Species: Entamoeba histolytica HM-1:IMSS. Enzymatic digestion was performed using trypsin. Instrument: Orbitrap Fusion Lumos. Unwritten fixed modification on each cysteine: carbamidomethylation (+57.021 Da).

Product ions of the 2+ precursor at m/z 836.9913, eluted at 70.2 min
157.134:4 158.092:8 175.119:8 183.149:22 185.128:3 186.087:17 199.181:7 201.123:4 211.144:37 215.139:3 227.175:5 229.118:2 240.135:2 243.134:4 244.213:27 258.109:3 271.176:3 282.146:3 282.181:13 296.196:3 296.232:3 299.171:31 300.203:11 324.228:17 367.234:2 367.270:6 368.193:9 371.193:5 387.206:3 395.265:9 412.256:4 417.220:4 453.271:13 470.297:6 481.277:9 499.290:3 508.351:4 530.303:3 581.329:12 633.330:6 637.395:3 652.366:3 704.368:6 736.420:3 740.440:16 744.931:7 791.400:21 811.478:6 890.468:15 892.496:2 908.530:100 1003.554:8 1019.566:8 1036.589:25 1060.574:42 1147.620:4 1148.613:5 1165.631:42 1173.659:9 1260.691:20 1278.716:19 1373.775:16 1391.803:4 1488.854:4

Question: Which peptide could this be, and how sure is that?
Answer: LAPLIEQPAPLLQNR, near certain

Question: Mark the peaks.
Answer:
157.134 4 a_2
158.092 8 y_1-NH3
175.119 8 y_1
183.149 22 internal-PL-CO
185.128 3 b_2
186.087 17 none
199.181 7 internal-LI-CO
201.123 4 none
211.144 37 internal-PL
215.139 3 internal-IE-CO
227.175 5 internal-LI
229.118 2 none
240.135 2 none
243.134 4 internal-IE
244.213 27 none
258.109 3 internal-EQ
271.176 3 none
282.146 3 none
282.181 13 b_3
296.196 3 none
296.232 3 none
299.171 31 none
300.203 11 none
324.228 17 internal-PLI
367.234 2 none
367.270 6 a_4
368.193 9 none
371.193 5 internal-IEQ
387.206 3 none
395.265 9 b_4
412.256 4 none
417.220 4 y_3
453.271 13 internal-PLIE
470.297 6 none
481.277 9 none
499.290 3 none
508.351 4 b_5
530.303 3 y_4
581.329 12 internal-PLIEQ
633.330 6 none
637.395 3 b_6
652.366 3 none
704.368 6 none
736.420 3 y_13-NH3++
740.440 16 y_6
744.931 7 y_13++
791.400 21 none
811.478 6 y_7
890.468 15 none
892.496 2 none
908.530 100 y_8
1003.554 8 none
1019.566 8 y_9-NH3
1036.589 25 y_9
1060.574 42 none
1147.620 4 y_10-H2O
1148.613 5 y_10-NH3
1165.631 42 y_10
1173.659 9 none
1260.691 20 none
1278.716 19 y_11
1373.775 16 none
1391.803 4 y_12
1488.854 4 y_13
Further peaks fit a co-eluting peptide: NAILSIGLVSAGTQATR (2+, m/z 836.47): b_2 186.09, b_3 299.17, b_4 412.26, b_5 499.29, y_6 633.33, y_7 704.37, y_8 791.40, y_9 890.47, y_10 1003.55, y_11 1060.57, y_12 1173.66, y_13 1260.69, y_14 1373.78